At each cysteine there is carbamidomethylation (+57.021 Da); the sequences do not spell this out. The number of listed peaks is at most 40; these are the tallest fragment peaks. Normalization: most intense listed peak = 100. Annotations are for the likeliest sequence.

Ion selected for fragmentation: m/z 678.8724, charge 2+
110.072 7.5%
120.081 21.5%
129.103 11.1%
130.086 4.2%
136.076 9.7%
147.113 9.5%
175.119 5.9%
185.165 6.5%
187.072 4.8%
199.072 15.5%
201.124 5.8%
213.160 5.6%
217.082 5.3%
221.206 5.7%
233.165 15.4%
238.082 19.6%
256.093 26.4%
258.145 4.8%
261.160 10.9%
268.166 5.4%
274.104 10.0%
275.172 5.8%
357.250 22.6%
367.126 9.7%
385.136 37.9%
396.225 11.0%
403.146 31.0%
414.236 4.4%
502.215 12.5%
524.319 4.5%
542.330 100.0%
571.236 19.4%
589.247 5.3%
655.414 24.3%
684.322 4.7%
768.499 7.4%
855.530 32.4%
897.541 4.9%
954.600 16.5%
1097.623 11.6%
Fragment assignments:
129.103: y1-H2O
130.086: y1-NH3
147.113: y1
187.072: b2
199.072: internal SE-H2O
201.124: internal SI
217.082: internal SE
256.093: b3-H2O
258.145: y2-NH3
268.166: internal IPG
274.104: b3
275.172: y2
385.136: b4-H2O
396.225: internal PGLQ
403.146: b4
502.215: b5
542.330: y5
571.236: b6-H2O
589.247: b6
655.414: y6
684.322: b7-H2O
768.499: y7
855.530: y8
954.600: y9
Ranked matches:
1. [Acetyl]-GSSEVSIIPGLQK: 99%
Formula: C59H101N15O21 | Calculated monoisotopic mass: 1355.7296 Da | Precursor error: +0.4 ppm | Intensity explained: 71% | Protein: Cytosolic phospholipase A2 gamma (PLA2G4C, Q9UP65) | Precursor neutral mass: 1355.730 Da | Order taken from the database: G1-S2, P9-L11

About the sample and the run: The sample comes from Homo sapiens. Sample details: material: kidney tissue; method: LC-MS/MS, Q Exactive HF. Protein digestion was performed with trypsin. The method of fragmentation was HCD.